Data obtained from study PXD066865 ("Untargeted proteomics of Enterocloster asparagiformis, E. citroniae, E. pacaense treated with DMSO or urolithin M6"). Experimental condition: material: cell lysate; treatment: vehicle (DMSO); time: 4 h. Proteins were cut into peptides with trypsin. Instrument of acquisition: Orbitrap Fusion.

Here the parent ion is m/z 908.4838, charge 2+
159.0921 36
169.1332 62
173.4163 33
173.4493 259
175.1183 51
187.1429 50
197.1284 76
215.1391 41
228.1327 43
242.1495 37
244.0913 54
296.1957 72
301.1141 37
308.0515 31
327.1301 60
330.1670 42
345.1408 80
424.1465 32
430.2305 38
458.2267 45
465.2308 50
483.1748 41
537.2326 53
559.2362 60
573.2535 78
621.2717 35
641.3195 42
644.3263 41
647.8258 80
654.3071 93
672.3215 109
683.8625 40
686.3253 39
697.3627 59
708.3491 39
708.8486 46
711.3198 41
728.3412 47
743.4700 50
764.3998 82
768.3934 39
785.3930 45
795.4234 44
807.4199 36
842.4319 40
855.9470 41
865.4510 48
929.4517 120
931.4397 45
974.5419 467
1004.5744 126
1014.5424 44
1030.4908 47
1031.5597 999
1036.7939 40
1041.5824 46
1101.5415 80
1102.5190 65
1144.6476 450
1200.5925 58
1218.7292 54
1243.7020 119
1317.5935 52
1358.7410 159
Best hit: AGDTIDVLGPLGNGFTLR
Estimated confidence: almost certain, 99%
Mods: none | Chemical formula: C80H130N22O26 | Mass error: +0.2 ppm | Matched intensity: 59% | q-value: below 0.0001 | Protein's organism: [Clostridium] asparagiforme | Neutral mass: 1814.953 Da | Residues the ladder does not order: A1-D3, P10-L11, G12-L17
Fragment annotation:
y1	175.1183
int. TI-CO	187.1429
int. TI-H2O	197.1284
int. TI	215.1391
b3	244.0913
b4-H2O	327.1301
int. DTI	330.1670
b4	345.1408
a5	430.2305
b5	458.2267
b6	573.2535
a7	644.3263
b7-H2O	654.3071
b7	672.3215
y7	764.3998
b8	785.3930
b9	842.4319
y9	974.5419
y10-NH3	1014.5424
y10	1031.5597
y11	1144.6476
y12	1243.7020
y13	1358.7410